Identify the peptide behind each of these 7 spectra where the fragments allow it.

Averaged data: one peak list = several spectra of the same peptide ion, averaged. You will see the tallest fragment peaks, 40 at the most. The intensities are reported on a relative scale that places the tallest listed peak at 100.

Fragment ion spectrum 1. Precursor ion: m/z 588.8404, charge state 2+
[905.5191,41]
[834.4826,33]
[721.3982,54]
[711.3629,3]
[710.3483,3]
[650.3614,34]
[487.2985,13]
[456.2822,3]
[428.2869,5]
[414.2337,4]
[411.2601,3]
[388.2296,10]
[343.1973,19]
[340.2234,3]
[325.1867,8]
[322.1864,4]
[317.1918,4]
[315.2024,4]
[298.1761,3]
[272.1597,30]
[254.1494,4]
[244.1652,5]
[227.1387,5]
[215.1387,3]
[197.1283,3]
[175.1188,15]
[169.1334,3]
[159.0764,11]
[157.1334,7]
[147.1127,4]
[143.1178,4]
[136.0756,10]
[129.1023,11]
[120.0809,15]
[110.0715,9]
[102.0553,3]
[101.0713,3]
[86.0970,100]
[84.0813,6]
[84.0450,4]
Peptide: TGIALAYVAAAR
Conf.: confident
Formula: C53H89N15O15; Explained intensity: 80%; Stretches of unproven order: T1-G2
Explained peaks:
[905.5191,41] "y9"
[834.4826,33] "y8"
[721.3982,54] "y7"
[711.3629,3] "unassigned"
[710.3483,3] "unassigned"
[650.3614,34] "y6"
[487.2985,13] "y5"
[456.2822,3] "b5"
[428.2869,5] "a5"
[414.2337,4] "unassigned"
[411.2601,3] "unassigned"
[388.2296,10] "y4"
[343.1973,19] "b4"
[340.2234,3] "unassigned"
[325.1867,8] "b4-18"
[322.1864,4] "unassigned"
[317.1918,4] "y3"
[315.2024,4] "a4"
[298.1761,3] "unassigned"
[272.1597,30] "b3"
[254.1494,4] "b3-18"
[244.1652,5] "a3"
[227.1387,5] "unassigned"
[215.1387,3] "unassigned"
[197.1283,3] "unassigned"
[175.1188,15] "y1"
[169.1334,3] "unassigned"
[159.0764,11] "b2"
[157.1334,7] "unassigned"
[147.1127,4] "unassigned"
[143.1178,4] "unassigned"
[136.0756,10] "Y immonium"
[129.1023,11] "unassigned"
[120.0809,15] "unassigned"
[110.0715,9] "unassigned"
[102.0553,3] "unassigned"
[101.0713,3] "unassigned"
[86.0970,100] "L/I immonium"
[84.0813,6] "unassigned"
[84.0450,4] "unassigned"

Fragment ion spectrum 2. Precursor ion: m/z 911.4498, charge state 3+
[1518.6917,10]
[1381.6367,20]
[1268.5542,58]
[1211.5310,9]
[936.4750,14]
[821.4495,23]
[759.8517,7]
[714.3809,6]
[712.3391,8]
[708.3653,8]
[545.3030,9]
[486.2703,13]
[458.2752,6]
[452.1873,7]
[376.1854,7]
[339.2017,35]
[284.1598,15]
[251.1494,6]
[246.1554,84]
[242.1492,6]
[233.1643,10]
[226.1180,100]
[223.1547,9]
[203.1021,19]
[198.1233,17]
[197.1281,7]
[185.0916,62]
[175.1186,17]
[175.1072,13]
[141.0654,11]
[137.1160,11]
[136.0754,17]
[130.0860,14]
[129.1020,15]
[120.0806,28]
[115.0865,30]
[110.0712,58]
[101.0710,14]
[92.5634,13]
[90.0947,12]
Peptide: TTVPQIFIDAQHIGGCDDLYALDAR
Conf.: fairly confident
Formula: C120H186N32O39S; Explained intensity: 84%; Stretches of unproven order: V3-Q11, G15-D17, A21-D23
Explained peaks:
[1518.6917,10] "y14"
[1381.6367,20] "y13"
[1268.5542,58] "y12"
[1211.5310,9] "y11"
[936.4750,14] "y8"
[821.4495,23] "y7"
[759.8517,7] "y14^2"
[714.3809,6] "int PQIFID"
[712.3391,8] "unassigned"
[708.3653,8] "y6"
[545.3030,9] "y5"
[486.2703,13] "int PQIF"
[458.2752,6] "unassigned"
[452.1873,7] "int DAQH"
[376.1854,7] "int FID"
[339.2017,35] "int PQI"
[284.1598,15] "b3-18"
[251.1494,6] "int HI"
[246.1554,84] "y2"
[242.1492,6] "int QI"
[233.1643,10] "unassigned"
[226.1180,100] "int PQ"
[223.1547,9] "int HI-28"
[203.1021,19] "b2"
[198.1233,17] "int PQ-28"
[197.1281,7] "int VP"
[185.0916,62] "b2-18"
[175.1186,17] "y1"
[175.1072,13] "a2"
[141.0654,11] "unassigned"
[137.1160,11] "unassigned"
[136.0754,17] "Y immonium"
[130.0860,14] "unassigned"
[129.1020,15] "unassigned"
[120.0806,28] "F immonium"
[115.0865,30] "unassigned"
[110.0712,58] "H immonium"
[101.0710,14] "Q immonium"
[92.5634,13] "unassigned"
[90.0947,12] "unassigned"

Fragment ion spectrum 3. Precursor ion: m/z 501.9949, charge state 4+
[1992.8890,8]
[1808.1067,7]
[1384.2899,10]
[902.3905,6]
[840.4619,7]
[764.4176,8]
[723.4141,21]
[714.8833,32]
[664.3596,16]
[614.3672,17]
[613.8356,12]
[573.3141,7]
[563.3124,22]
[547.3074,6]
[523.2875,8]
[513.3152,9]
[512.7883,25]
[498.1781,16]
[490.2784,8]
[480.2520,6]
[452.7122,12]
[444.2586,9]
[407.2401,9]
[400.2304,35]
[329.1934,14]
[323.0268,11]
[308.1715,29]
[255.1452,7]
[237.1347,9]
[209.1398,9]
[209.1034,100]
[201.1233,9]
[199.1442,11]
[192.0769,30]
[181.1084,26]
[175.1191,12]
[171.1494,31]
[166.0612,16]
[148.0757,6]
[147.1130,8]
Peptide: TTGQY[+79.9663]SKRYGFIYVNK
Conf.: doubtful
Other contenders: TTGQYSKRY[+79.9663]GFIYVNK, doubtful; TTGQYS[+79.9663]KRYGFIYVNK, doubtful; T[+79.9663]TGQYSKRYGFIYVNK, doubtful
The doubt is over which residue is modified.
Explained peaks for the first candidate:
[1992.8890,8] "unassigned"
[1808.1067,7] "unassigned"
[1384.2899,10] "unassigned"
[902.3905,6] "unassigned"
[840.4619,7] "y7"
[764.4176,8] "unassigned"
[723.4141,21] "unassigned"
[714.8833,32] "unassigned"
[664.3596,16] "unassigned"
[614.3672,17] "unassigned"
[613.8356,12] "unassigned"
[573.3141,7] "unassigned"
[563.3124,22] "unassigned"
[547.3074,6] "unassigned"
[523.2875,8] "y4"
[513.3152,9] "unassigned"
[512.7883,25] "unassigned"
[498.1781,16] "unassigned"
[490.2784,8] "unassigned"
[480.2520,6] "unassigned"
[452.7122,12] "unassigned"
[444.2586,9] "unassigned"
[407.2401,9] "unassigned"
[400.2304,35] "unassigned"
[329.1934,14] "unassigned"
[323.0268,11] "unassigned"
[308.1715,29] "unassigned"
[255.1452,7] "unassigned"
[237.1347,9] "unassigned"
[209.1398,9] "unassigned"
[209.1034,100] "unassigned"
[201.1233,9] "unassigned"
[199.1442,11] "unassigned"
[192.0769,30] "unassigned"
[181.1084,26] "unassigned"
[175.1191,12] "unassigned"
[171.1494,31] "unassigned"
[166.0612,16] "unassigned"
[148.0757,6] "unassigned"
[147.1130,8] "y1"

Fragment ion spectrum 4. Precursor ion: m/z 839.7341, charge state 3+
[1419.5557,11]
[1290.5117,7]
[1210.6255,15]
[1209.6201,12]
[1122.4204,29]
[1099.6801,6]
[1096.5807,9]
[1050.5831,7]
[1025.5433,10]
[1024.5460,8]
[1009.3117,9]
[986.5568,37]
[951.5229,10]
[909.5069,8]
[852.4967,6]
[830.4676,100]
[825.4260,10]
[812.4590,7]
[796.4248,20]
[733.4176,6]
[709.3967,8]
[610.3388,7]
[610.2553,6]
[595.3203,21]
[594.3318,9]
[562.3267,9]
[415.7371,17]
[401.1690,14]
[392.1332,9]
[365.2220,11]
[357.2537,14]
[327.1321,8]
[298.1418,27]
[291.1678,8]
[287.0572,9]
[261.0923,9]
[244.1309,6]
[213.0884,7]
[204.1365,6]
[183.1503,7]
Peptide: STETISFTPDN[+0.9840]IN[+0.9840]ADISFGTLSGK
Conf.: fairly confident
Formula: C109H169N25O43; Explained intensity: 20%; Stretches of unproven order: S1-I12, N13-A14, G19-L21, G23-K24
Explained peaks:
[1419.5557,11] "unassigned"
[1290.5117,7] "unassigned"
[1210.6255,15] "y12"
[1209.6201,12] "unassigned"
[1122.4204,29] "unassigned"
[1099.6801,6] "unassigned"
[1096.5807,9] "unassigned"
[1050.5831,7] "unassigned"
[1025.5433,10] "y10 isotope"
[1024.5460,8] "y10"
[1009.3117,9] "unassigned"
[986.5568,37] "unassigned"
[951.5229,10] "unassigned"
[909.5069,8] "y9"
[852.4967,6] "unassigned"
[830.4676,100] "unassigned"
[825.4260,10] "unassigned"
[812.4590,7] "unassigned"
[796.4248,20] "y8"
[733.4176,6] "unassigned"
[709.3967,8] "y7"
[610.3388,7] "unassigned"
[610.2553,6] "unassigned"
[595.3203,21] "unassigned"
[594.3318,9] "unassigned"
[562.3267,9] "y6"
[415.7371,17] "unassigned"
[401.1690,14] "b4-18"
[392.1332,9] "unassigned"
[365.2220,11] "unassigned"
[357.2537,14] "unassigned"
[327.1321,8] "unassigned"
[298.1418,27] "unassigned"
[291.1678,8] "y3"
[287.0572,9] "unassigned"
[261.0923,9] "unassigned"
[244.1309,6] "unassigned"
[213.0884,7] "unassigned"
[204.1365,6] "y2"
[183.1503,7] "unassigned"

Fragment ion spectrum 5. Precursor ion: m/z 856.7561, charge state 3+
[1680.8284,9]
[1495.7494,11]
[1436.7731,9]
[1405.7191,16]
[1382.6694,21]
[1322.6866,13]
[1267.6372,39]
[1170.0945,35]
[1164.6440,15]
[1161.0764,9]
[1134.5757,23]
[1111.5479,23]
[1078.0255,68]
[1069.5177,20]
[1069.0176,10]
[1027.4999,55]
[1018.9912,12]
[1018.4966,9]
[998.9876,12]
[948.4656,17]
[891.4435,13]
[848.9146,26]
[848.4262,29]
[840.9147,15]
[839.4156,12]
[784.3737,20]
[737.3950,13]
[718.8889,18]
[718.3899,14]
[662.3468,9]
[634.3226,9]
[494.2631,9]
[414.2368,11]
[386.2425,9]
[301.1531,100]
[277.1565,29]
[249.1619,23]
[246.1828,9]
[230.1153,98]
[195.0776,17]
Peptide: TQALTGTNTGGAIDGVSATDRSPYSK
Conf.: confident
Formula: C106H174N32O42; Explained intensity: 72%; Stretches of unproven order: T1-Q2, G10-A12, G15-V16, S17-D20, R21-S22, P23-K26
Explained peaks:
[1680.8284,9] "y17"
[1495.7494,11] "y14"
[1436.7731,9] "unassigned"
[1405.7191,16] "unassigned"
[1382.6694,21] "y13"
[1322.6866,13] "unassigned"
[1267.6372,39] "y12"
[1170.0945,35] "y24^2"
[1164.6440,15] "unassigned"
[1161.0764,9] "y24-18^2"
[1134.5757,23] "y23^2"
[1111.5479,23] "y10"
[1078.0255,68] "y22^2"
[1069.5177,20] "y22-17^2"
[1069.0176,10] "y22-18^2"
[1027.4999,55] "y21^2"
[1018.9912,12] "y21-17^2"
[1018.4966,9] "y21-18^2"
[998.9876,12] "y20^2"
[948.4656,17] "y19^2"
[891.4435,13] "y18^2"
[848.9146,26] "unassigned"
[848.4262,29] "unassigned"
[840.9147,15] "y17^2"
[839.4156,12] "unassigned"
[784.3737,20] "unassigned"
[737.3950,13] "y6"
[718.8889,18] "unassigned"
[718.3899,14] "unassigned"
[662.3468,9] "unassigned"
[634.3226,9] "y12^2"
[494.2631,9] "y4"
[414.2368,11] "b4"
[386.2425,9] "a4"
[301.1531,100] "b3"
[277.1565,29] "unassigned"
[249.1619,23] "unassigned"
[246.1828,9] "unassigned"
[230.1153,98] "b2"
[195.0776,17] "unassigned"

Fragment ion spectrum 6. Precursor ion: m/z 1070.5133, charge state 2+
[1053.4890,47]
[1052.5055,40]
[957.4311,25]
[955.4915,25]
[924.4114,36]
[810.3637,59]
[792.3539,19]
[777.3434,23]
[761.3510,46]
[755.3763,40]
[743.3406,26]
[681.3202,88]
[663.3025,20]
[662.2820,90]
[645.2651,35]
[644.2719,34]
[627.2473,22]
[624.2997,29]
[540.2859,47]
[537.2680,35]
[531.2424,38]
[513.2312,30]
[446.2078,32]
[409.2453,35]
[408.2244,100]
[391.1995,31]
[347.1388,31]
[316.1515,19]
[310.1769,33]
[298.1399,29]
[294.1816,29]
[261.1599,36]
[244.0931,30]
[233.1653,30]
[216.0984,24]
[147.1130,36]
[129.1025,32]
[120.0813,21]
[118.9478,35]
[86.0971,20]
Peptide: TQLNN[+0.9840]GESPKLFEGSENFK
Conf.: leaning
Other contenders: TQLN[+0.9840]NGESPKLFEGSENFK, doubtful
The doubt is over which residue is modified.
Explained peaks for the first candidate:
[1053.4890,47] "b10-17"
[1052.5055,40] "b10-18"
[957.4311,25] "y8"
[955.4915,25] "unassigned"
[924.4114,36] "b9-18"
[810.3637,59] "y7"
[792.3539,19] "y7-18"
[777.3434,23] "unassigned"
[761.3510,46] "unassigned"
[755.3763,40] "unassigned"
[743.3406,26] "unassigned"
[681.3202,88] "y6"
[663.3025,20] "unassigned"
[662.2820,90] "unassigned"
[645.2651,35] "unassigned"
[644.2719,34] "unassigned"
[627.2473,22] "unassigned"
[624.2997,29] "y5"
[540.2859,47] "unassigned"
[537.2680,35] "y4"
[531.2424,38] "unassigned"
[513.2312,30] "unassigned"
[446.2078,32] "unassigned"
[409.2453,35] "unassigned"
[408.2244,100] "y3"
[391.1995,31] "y3-17"
[347.1388,31] "unassigned"
[316.1515,19] "unassigned"
[310.1769,33] "unassigned"
[298.1399,29] "unassigned"
[294.1816,29] "y2"
[261.1599,36] "int LF"
[244.0931,30] "int EN"
[233.1653,30] "int LF-28"
[216.0984,24] "int EN-28"
[147.1130,36] "y1"
[129.1025,32] "y1-18"
[120.0813,21] "F immonium"
[118.9478,35] "unassigned"
[86.0971,20] "L/I immonium"

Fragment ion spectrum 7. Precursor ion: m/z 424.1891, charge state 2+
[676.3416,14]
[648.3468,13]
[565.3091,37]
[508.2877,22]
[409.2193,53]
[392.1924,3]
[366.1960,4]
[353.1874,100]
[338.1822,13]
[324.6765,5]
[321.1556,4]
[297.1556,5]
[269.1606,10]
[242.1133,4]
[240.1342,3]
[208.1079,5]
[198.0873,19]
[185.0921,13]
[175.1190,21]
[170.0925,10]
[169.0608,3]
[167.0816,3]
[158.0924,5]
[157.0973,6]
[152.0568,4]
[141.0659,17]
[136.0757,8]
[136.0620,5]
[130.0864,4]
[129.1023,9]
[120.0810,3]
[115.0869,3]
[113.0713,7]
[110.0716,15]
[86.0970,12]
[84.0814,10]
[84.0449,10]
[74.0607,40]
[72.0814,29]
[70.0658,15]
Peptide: TT[+79.9663]GVAYR
Conf.: fairly confident
Other contenders: T[+79.9663]TGVAYR, doubtful
The doubt is over which residue is modified.
Formula: C33H55N10O14P; Explained intensity: 50%; Stretches of unproven order: T1-T2
Explained peaks for the first candidate:
[676.3416,14] "unassigned"
[648.3468,13] "y6-98"
[565.3091,37] "y5"
[508.2877,22] "y4"
[409.2193,53] "y3"
[392.1924,3] "y3-17"
[366.1960,4] "unassigned"
[353.1874,100] "unassigned"
[338.1822,13] "y2"
[324.6765,5] "y6-98^2"
[321.1556,4] "y2-17"
[297.1556,5] "unassigned"
[269.1606,10] "unassigned"
[242.1133,4] "b3-98"
[240.1342,3] "unassigned"
[208.1079,5] "unassigned"
[198.0873,19] "unassigned"
[185.0921,13] "b2-98"
[175.1190,21] "y1"
[170.0925,10] "unassigned"
[169.0608,3] "unassigned"
[167.0816,3] "unassigned"
[158.0924,5] "y1-17"
[157.0973,6] "int GV"
[152.0568,4] "unassigned"
[141.0659,17] "unassigned"
[136.0757,8] "Y immonium"
[136.0620,5] "unassigned"
[130.0864,4] "unassigned"
[129.1023,9] "int GV-28"
[120.0810,3] "unassigned"
[115.0869,3] "unassigned"
[113.0713,7] "unassigned"
[110.0716,15] "unassigned"
[86.0970,12] "unassigned"
[84.0814,10] "unassigned"
[84.0449,10] "unassigned"
[74.0607,40] "a1"
[72.0814,29] "V immonium"
[70.0658,15] "unassigned"

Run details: Material from Escherichia coli was analysed. The data were collected using HCD fragmentation.